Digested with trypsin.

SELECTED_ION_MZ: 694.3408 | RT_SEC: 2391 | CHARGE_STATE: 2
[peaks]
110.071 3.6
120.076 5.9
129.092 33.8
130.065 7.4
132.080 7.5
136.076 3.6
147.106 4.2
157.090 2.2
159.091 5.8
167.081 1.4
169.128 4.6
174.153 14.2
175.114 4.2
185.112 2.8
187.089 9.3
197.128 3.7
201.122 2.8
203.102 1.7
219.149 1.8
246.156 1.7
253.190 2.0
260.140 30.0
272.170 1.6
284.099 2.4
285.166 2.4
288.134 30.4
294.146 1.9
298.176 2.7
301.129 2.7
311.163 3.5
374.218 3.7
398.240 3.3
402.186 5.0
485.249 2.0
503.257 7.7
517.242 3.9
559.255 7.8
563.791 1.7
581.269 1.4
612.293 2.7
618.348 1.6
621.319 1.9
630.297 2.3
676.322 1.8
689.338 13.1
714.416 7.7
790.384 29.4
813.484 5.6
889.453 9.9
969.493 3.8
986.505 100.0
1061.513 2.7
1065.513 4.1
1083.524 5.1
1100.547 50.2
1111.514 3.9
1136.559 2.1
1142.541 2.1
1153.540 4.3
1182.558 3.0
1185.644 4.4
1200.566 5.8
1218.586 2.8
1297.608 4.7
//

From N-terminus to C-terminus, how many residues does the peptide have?
A total of 11 residues.

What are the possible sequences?
TWNPVTWEQAR (confident)

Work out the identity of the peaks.
986.505 → y8
1100.547 → y9
288.134 → b2
260.140 → a2
790.384 → y6
689.338 → y5
889.453 → y7
503.257 → y4
159.091 → immonium W
1083.524 → y9-NH3
374.218 → y3
197.128 → internal PV
201.122 → internal VT
298.176 → internal PVT
301.129 → internal WN
485.249 → y4-H2O
246.156 → y2
581.269 → b5-NH3

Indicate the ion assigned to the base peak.
The m/z 986.505 peak is y8, meaning the last 8 residues (PVTWEQAR), charge 1+.

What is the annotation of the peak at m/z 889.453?
That's y7 at m/z 889.453, in other words the last 7 residues (VTWEQAR), charge 1+.

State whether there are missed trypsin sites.
Missed cleavages: none.

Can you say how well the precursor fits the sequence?
Computed m/z 694.3413, giving -0.7 ppm error.